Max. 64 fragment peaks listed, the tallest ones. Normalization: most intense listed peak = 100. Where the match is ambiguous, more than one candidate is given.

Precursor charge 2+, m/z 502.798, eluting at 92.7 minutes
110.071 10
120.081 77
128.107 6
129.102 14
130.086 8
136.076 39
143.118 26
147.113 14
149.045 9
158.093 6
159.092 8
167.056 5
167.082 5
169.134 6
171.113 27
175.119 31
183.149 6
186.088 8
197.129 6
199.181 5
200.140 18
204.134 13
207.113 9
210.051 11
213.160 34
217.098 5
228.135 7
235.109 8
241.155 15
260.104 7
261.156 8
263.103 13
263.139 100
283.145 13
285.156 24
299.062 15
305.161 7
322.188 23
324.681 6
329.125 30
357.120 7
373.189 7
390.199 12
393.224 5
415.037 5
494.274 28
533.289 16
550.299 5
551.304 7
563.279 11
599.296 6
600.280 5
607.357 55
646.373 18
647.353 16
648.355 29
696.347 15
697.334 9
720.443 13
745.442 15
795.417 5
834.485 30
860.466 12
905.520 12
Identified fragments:
ion	m/z
imm F	120.081
a2	143.118
y1-NH3	158.093
b2	171.113
y1	175.119
b3	285.156
y2-NH3	305.161
y2	322.188
y3	393.224
y4	494.274
y5	607.357
y6	720.443
y7	834.485
y8	905.520
Call: VANILTAFR (confidence 99%)
Modified residues: none
Elemental formula: C46H77N13O12
Monoisotopic mass: 1003.5815 Da
Intensity explained: 36%
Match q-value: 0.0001
Precursor neutral mass: 1003.581 Da

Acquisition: The sample analysed here came from Bombyx mori. The digesting enzyme was trypsin. Mass spectrometer: Orbitrap Exploris 480. Fragmentation method: HCD.